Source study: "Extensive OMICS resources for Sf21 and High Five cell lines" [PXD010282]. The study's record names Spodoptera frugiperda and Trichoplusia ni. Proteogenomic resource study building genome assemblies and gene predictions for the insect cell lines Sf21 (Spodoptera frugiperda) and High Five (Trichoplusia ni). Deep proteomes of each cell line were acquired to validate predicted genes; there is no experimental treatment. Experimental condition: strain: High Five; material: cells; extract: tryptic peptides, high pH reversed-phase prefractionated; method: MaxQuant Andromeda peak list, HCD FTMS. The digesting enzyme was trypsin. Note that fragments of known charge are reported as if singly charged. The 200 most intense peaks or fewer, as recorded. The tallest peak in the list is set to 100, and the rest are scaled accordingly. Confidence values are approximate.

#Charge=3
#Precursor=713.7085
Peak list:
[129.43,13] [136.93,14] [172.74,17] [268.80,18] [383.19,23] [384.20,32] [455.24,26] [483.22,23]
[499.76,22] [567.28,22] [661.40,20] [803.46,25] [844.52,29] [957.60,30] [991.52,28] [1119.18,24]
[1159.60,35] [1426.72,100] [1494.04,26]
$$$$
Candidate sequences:
  VLAVQDPADAPAGMSDILLSR - 60%
  none of these - 40%
Neutral mass: 2138.104 Da
Ions assigned: y7 = 803.46, y9 = 991.52, y11 = 1159.60